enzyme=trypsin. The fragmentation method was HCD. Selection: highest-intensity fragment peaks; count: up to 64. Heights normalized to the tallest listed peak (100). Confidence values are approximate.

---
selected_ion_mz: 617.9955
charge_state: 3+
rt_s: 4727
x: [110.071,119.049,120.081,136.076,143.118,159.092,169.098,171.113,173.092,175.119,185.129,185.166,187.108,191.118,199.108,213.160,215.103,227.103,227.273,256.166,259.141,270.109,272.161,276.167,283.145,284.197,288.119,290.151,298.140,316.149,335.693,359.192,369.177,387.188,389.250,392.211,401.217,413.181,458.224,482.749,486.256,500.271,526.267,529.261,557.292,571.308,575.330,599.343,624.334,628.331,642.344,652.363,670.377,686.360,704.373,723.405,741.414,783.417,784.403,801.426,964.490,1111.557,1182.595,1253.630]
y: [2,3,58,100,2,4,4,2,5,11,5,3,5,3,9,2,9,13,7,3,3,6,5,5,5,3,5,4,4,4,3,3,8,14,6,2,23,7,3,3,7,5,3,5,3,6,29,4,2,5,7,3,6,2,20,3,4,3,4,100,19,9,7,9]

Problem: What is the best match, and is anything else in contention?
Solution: VDTAVIAAFYPEWLTR - near certain, 99%

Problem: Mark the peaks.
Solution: 120.081 = imm. F; 136.076 = imm. Y; 143.118 = internal-AV-CO; 159.092 = imm. W; 171.113 = internal-AV; 173.092 = internal-TA; 175.119 = y1; 185.129 = internal-IA; 185.166 = internal-VI-CO; 187.108 = a2; 199.108 = internal-PE-CO; 213.160 = internal-VI; 215.103 = b2; 227.103 = internal-PE; 256.166 = internal-IAA; 259.141 = y2-NH3; 270.109 = internal-DTA-H2O; 272.161 = internal-TAV; 276.167 = y2; 284.197 = internal-AVI; 288.119 = internal-DTA; 290.151 = internal-AAF; 298.140 = b3-H2O; 316.149 = b3; 359.192 = a4; 369.177 = b4-H2O; 387.188 = b4; 389.250 = y3; 392.211 = y6-H2O 2+; 401.217 = y6 2+; 413.181 = internal-PEW; 482.749 = y7 2+; 486.256 = b5; 526.267 = internal-PEWL; 575.330 = y4; 599.343 = b6; 652.363 = b7-H2O; 670.377 = b7; 686.360 = y5-H2O; 704.373 = y5; 723.405 = b8-H2O; 741.414 = b8; 783.417 = y6-H2O; 784.403 = y6-NH3; 801.426 = y6; 964.490 = y7; 1111.557 = y8; 1182.595 = y9; 1253.630 = y10

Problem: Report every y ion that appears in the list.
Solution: y1, y2, y3, y4, y5, y6, y7, y8, y9 and y10.

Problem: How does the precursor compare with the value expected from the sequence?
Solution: Calculation gives m/z 617.9928, hence an error of +4.3 ppm.

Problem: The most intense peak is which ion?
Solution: The signal at m/z 136.076 is annotated imm. Y: the immonium ion of tyrosine.